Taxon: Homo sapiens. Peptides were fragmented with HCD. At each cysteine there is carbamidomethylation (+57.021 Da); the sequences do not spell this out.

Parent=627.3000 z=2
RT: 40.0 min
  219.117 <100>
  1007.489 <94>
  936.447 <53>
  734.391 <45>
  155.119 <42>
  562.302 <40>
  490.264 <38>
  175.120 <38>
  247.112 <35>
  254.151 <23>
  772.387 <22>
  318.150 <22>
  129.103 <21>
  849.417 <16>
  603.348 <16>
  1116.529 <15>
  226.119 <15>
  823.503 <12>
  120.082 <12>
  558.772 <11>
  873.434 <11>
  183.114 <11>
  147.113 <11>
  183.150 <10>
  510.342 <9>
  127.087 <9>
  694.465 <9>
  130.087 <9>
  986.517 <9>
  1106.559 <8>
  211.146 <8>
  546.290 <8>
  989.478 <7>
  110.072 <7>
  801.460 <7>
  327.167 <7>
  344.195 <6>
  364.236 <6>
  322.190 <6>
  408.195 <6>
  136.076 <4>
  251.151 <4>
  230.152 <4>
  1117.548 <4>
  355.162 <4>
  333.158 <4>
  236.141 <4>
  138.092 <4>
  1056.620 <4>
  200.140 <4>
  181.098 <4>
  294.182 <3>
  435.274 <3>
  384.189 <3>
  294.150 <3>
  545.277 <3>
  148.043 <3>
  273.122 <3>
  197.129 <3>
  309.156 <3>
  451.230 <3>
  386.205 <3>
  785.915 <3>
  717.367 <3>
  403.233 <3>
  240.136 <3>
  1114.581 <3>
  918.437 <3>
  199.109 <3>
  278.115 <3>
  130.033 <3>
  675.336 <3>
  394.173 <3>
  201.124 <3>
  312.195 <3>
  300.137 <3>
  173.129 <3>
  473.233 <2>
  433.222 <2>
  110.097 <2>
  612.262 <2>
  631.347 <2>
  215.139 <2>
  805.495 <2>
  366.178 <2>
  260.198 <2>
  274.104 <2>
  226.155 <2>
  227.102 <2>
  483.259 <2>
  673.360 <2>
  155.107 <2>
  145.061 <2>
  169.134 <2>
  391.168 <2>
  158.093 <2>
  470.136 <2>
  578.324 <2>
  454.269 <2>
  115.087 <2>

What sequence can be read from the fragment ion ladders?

In neutral form, the 2+ precursor at m/z 627.3000 has a mass of 1252.585 Da.

Start at 19.018 (water plus a proton) and follow the y series from the C-terminus:
y1 175.120: +156.102 = R
y3 403.233: +228.113 = a gap that fits D + L/I, or E + V, or M + P (order open)
y4 490.264: +87.031 = S
y5 603.348: +113.084 = L/I
y6 734.391: +131.043 = M
y7 849.417: +115.026 = D
y8 936.447: +87.030 = S
y9 1007.489: +71.042 = A
y10 1106.559: +99.070 = V
Gap between the last y ion and the whole peptide (MH+): 147.03 = M(+15.99)

b ions in order from the N-terminus, measured from a proton (1.007):
b2 247.112: +246.105 = a gap that fits M(+15.99) + V (order open)
b3 318.150: +71.038 = A

What the steps support is M(ox)VASDMLS{228.113}R; they leave the rest open. Each L may be isoleucine.

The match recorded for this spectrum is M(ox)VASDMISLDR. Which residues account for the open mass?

LD accounts for the 228.113 gap (calc. 228.111).
The whole peptide comes to 1252.579 Da, against 1252.585 measured.

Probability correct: 0.99
Assignments: 158.093 = y1-NH3, 173.129 = int(IS-CO), 175.120 = y1, 183.114 = b2-CH4SO, 201.124 = int(IS), 219.117 = a2, 247.112 = b2, 254.151 = b3-CH4SO, 273.122 = y2-NH3, 274.104 = int(ASD), 300.137 = b3-H2O, 318.150 = b3, 386.205 = y3-NH3, 403.233 = y3, 473.233 = y4-NH3, 490.264 = y4, 603.348 = y5, 717.367 = y6-NH3, 734.391 = y6, 849.417 = y7, 918.437 = y8-H2O, 936.447 = y8, 989.478 = y9-H2O, 1007.489 = y9, 1106.559 = y10